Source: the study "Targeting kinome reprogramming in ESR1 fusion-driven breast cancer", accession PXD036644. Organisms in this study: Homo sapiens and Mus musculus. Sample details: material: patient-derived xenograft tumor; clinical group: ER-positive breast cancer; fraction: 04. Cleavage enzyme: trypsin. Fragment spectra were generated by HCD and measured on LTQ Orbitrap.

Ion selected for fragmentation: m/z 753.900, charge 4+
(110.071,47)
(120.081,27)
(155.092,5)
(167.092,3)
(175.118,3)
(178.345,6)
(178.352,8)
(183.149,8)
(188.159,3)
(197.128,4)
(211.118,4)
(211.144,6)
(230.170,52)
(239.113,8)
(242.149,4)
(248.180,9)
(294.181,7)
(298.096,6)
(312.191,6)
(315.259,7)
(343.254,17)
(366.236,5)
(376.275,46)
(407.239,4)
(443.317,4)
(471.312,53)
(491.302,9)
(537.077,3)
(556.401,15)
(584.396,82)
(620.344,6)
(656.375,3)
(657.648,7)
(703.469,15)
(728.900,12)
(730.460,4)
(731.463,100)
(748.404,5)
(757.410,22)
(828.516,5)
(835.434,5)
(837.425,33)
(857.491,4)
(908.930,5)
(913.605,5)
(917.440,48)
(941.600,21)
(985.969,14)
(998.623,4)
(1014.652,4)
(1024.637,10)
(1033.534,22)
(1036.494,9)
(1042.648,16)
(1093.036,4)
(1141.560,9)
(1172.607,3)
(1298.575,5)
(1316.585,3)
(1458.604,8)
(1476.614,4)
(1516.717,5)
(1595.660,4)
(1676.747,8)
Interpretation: (+229.16)-LQLFPLTHC(+57.02)C(+57.02)GPGLRPTSQEDK(+229.16)
Confidence: 99%
Not ruled out: n/a
Mods: a TMT 6/10/11-plex tag on the N-terminus, carbamidomethylation on C9, carbamidomethylation on C10 and a TMT 6/10/11-plex tag on K22 | Elemental formula: C126[13C]8H216N34[15N]2O38S2 | Theoretical neutral mass: 3011.5727 Da | Share of listed intensity explained: 88% | Bond coverage: 17 of 21 | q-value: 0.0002 | Source protein: Bcl-2-modifying factor (BMF, Q96LC9) | Position in protein: 47-68 | Protein's organism: Homo sapiens | Precursor neutral mass: 3011.571 Da
Peak identities:
ion	m/z
y1	376.28
y2	491.30
y3	620.34
y4	748.40
y5	835.43
y7	1033.53
y11²⁺	728.90
y12²⁺	757.41
y13²⁺	837.43
y14²⁺	917.44
y15²⁺	985.97
y15³⁺	657.65
y16²⁺	1036.49
y17²⁺	1093.04
y18²⁺	1141.56
b1	343.25
b2	471.31
b3	584.40
b4	731.46
b5	828.52
b6	941.60
b7	1042.65
y8-NH3	1172.61
y14-NH3²⁺	908.93
b7-H2O	1024.64
a1	315.26
a2	443.32
a3	556.40
a4	703.47
a6	913.61
a7	1014.65
int PL-CO	183.15
int TH-CO	211.12
int PL	211.14
int TH	239.11
int QL	242.15
int PLT-H2O	294.18
int HC(+57.02)	298.10
int PLT	312.19
H immonium	110.07
F immonium	120.08
intact tag	230.17